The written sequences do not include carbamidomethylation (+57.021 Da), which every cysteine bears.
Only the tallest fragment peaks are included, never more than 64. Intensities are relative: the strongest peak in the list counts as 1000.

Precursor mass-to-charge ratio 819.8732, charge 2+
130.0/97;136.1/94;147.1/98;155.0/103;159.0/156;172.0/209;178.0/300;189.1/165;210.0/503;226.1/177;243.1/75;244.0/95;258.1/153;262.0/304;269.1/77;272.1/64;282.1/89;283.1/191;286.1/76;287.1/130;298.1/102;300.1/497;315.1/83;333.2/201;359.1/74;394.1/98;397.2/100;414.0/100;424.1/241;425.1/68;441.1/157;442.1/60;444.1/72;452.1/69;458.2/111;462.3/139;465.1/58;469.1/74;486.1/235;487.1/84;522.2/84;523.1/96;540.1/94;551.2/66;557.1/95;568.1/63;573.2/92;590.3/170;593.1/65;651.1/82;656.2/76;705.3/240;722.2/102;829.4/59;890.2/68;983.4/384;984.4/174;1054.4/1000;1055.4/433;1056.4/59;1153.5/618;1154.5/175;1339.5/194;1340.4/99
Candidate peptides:
#1 GNQWVAYDDQESVK - near certain
Modified residues: none | Precursor mass error: -0.2 ppm | Cleavages seen: 10 of 13 | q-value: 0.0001 | Observed mass: 1637.732 Da | Stretches of unproven order: G1-N2, Y7-D8, S12-V13
Assigned peaks: 147.1 y1; 333.2 y3; 462.3 y4; 590.3 y5; 705.3 y6; 983.4 y8; 1054.4 y9; 1153.5 y10; 1339.5 y11; 172.0 b2; 300.1 b3; 486.1 b4; 656.2 b6; 130.0 y1-NH3; 315.1 y3-H2O; 444.1 y4-H2O; 573.2 y5-NH3; 155.0 b2-NH3; 282.1 b3-H2O; 283.1 b3-NH3; 469.1 b4-NH3; 568.1 b5-NH3; 272.1 a3; 458.2 a4; 136.1 immonium Y; 159.0 immonium W; 487.1 b4 isotope; 984.4 y8 isotope; 1055.4 y9 isotope; 1154.5 y10 isotope; 1340.4 y11 isotope

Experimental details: The sample was digested using trypsin. Fragment ions were generated by HCD. Low-resolution MS/MS; allow 0.5 m/z on fragment masses.